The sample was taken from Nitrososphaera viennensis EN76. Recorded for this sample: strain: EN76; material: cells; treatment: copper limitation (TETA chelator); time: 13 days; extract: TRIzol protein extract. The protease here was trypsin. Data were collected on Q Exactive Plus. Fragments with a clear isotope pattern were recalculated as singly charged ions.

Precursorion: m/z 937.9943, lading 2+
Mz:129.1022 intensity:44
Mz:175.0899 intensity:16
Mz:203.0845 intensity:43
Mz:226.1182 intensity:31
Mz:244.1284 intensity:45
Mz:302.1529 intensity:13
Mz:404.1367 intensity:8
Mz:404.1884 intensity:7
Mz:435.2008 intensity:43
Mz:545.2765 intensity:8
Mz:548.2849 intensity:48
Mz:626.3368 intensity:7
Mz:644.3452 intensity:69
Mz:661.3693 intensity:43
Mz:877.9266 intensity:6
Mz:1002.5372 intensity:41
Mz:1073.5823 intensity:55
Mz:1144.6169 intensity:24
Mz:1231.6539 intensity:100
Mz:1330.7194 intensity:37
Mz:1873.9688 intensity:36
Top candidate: AMVDKVSAAGANVLLC(cam)QK - almost certain
Mods: carbamidomethylation on C16
Formula: C79H139N23O25S2
Monoisotopic mass: 1873.9754 Da
Error: -0.7 ppm
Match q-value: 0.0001
Species: Nitrososphaera viennensis
Neutral mass: 1873.974 Da
Order taken from the database: A1-M2, D4-K5, G10-V13, C16-K18
Peak assignments:
Mz:129.1022 intensity:44 annotation:y1-H2O
Mz:175.0899 intensity:16 annotation:a2
Mz:203.0845 intensity:43 annotation:b2
Mz:226.1182 intensity:31 annotation:unassigned
Mz:244.1284 intensity:45 annotation:internal-DK
Mz:302.1529 intensity:13 annotation:b3
Mz:404.1367 intensity:8 annotation:unassigned
Mz:404.1884 intensity:7 annotation:unassigned
Mz:435.2008 intensity:43 annotation:y3
Mz:545.2765 intensity:8 annotation:b5
Mz:548.2849 intensity:48 annotation:y4
Mz:626.3368 intensity:7 annotation:b6-H2O
Mz:644.3452 intensity:69 annotation:b6
Mz:661.3693 intensity:43 annotation:y5
Mz:877.9266 intensity:6 annotation:unassigned
Mz:1002.5372 intensity:41 annotation:y9
Mz:1073.5823 intensity:55 annotation:y10
Mz:1144.6169 intensity:24 annotation:y11
Mz:1231.6539 intensity:100 annotation:y12
Mz:1330.7194 intensity:37 annotation:y13
Mz:1873.9688 intensity:36 annotation:unassigned